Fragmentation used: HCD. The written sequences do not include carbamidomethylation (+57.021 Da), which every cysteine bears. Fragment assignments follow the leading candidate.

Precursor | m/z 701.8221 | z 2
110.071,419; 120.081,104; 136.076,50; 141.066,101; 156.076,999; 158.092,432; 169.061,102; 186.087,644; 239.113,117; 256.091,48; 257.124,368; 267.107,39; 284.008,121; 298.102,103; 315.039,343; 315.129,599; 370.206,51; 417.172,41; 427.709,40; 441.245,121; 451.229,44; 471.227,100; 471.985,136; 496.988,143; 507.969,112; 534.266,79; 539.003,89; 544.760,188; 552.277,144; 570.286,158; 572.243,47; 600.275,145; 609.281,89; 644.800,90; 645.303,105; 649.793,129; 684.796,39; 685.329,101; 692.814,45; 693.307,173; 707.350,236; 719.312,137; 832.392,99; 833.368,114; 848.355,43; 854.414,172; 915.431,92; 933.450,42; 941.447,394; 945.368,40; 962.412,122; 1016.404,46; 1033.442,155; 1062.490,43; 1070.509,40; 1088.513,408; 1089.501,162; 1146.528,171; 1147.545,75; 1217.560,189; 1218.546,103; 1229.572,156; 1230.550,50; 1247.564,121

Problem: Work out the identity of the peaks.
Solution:
| m/z | ion |
|---|---|
| 156.076 | y1 +H |
| 257.124 | y2 +T |
| 370.206 | y3 +L |
| 441.245 | y4 +A |
| 570.286 | y5 +E |
| 707.350 | y6 +H |
| 854.414 | y7 +F |
| 427.709 | y7++ |
| 941.447 | y8 +S |
| 471.227 | y8++ |
| 1088.513 | y9 +F |
| 544.760 | y9++ |
| 1217.560 | y10 +E |
| 609.281 | y10++ |
| 644.800 | y11++ +A |
| 186.087 | b2 +NA |
| 315.129 | b3 +E |
| 1033.442 | b9 |
| 1146.528 | b10 +L |
| 1247.564 | b11 +T |
| 239.113 | y2-H2O |
| 552.277 | y5-H2O |
| 1070.509 | y9-H2O |
| 600.275 | y10-H2O++ |
| 169.061 | b2-NH3 |
| 298.102 | b3-NH3 |
| 945.368 | b8-NH3 |
| 1016.404 | b9-NH3 |
| 1230.550 | b11-NH3 |
| 158.092 | a2 |
| 692.814 | precursor-H2O++ |
| 693.307 | precursor-NH3++ |
| 267.107 | internal HE |
| 451.229 | internal HEAL |
| 110.071 | Imm-H |
| 120.081 | Imm-F |
| 645.303 | y11++ isotope |

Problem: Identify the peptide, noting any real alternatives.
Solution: NAEFSFHEALTH
Confidence: 99%

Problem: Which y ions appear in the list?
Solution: y1, y2, y3, y4, y5, y6, y7, y8, y9, y10 and y11.

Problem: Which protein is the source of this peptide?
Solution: Polyunsaturated fatty acid lipoxygenase ALOX15B (ALOX15B, O15296), residues 362 to 373.

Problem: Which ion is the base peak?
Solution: m/z 156.076: y1, the last residue (H), charge 1+.

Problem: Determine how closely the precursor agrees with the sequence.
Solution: Calculated m/z: 701.8229; error: -1.2 ppm.